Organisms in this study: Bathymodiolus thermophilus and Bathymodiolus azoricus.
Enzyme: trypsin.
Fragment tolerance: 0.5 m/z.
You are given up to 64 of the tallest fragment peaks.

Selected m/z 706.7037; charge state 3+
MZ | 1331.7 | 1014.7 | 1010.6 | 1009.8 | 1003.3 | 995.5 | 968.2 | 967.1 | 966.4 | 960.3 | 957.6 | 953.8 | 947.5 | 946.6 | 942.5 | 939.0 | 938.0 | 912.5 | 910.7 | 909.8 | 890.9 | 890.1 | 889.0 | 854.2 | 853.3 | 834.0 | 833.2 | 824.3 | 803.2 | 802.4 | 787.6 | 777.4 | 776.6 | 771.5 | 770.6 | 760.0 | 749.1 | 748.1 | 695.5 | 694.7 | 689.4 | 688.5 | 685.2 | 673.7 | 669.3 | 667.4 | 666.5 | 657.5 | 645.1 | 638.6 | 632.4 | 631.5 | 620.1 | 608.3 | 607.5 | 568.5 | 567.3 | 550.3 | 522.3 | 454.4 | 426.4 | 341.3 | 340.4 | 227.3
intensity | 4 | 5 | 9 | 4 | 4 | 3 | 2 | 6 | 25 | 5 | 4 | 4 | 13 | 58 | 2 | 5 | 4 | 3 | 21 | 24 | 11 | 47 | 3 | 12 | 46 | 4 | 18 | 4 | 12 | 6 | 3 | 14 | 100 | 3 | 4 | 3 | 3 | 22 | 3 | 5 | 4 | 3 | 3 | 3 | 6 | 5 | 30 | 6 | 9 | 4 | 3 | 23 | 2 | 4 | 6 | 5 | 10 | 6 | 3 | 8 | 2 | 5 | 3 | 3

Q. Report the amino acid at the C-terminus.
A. That is lysine (K).

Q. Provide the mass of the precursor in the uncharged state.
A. That works out to 2117.089 Da: (m/z − 1.00728) × 3.

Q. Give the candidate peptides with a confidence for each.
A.
#1 ILLNLGYPETDSVHGFGSAK, probability 99%

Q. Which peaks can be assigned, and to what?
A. b2 = 227.3, b3 = 340.4, b4 = 454.4, b5 = 567.3, b5 iso1 = 568.5, y18+++ = 631.5, y13++ = 666.5, y7-H2O = 685.2, y14++ = 748.1, y15++ = 776.6, b7 = 787.6, y8 = 802.4, y16++ = 833.2, y17++ = 890.1, y18++ = 946.6, b9-H2O = 995.5, y13 = 1331.7